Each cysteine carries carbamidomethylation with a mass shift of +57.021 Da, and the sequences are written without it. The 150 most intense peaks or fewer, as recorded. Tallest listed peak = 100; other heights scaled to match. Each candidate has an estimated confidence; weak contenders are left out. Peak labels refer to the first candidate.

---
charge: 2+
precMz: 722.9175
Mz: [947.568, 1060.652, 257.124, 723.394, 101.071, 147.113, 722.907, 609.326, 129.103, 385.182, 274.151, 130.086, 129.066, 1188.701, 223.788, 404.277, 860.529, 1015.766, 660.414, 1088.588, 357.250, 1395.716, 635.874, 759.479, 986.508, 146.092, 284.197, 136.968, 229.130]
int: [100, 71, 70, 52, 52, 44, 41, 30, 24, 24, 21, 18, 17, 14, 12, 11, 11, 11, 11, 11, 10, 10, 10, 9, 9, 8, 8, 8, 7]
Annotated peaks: y1 (147.113); y3 (357.250); y5 (660.414); y6 (759.479); y7 (860.529); y8 (947.568); y9 (1060.652); y10 (1188.701); b2 (129.066); b3 (257.124); b4 (385.182); b10 (1088.588); y1-H2O (129.103); y1-NH3 (130.086); a2 (101.071); a3 (229.130)
Likeliest peptide: AGQQLSTVRFPIK (99%)
Formula: C65H109N19O18 | Calculated mass: 1443.8198 Da | Mass error: +0.4 ppm | Intensity explained: 68% | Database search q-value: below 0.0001 | Stretches of unproven order: A1-G2, R9-F10, P11-I12

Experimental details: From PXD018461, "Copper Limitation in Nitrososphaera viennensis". The sample was sourced from Nitrososphaera viennensis EN76. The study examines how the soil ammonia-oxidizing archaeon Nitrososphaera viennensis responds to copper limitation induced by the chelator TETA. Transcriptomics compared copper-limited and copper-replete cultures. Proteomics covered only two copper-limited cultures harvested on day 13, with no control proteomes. Conditions of this sample: strain: EN76; material: cells; treatment: copper limitation (TETA chelator); time: 13 days; extract: TRIzol protein extract. Digestion: trypsin. The instrument used was Q Exactive Plus. Peaks come from MaxQuant's processed lists, in which most multiply charged fragments are given as 1+.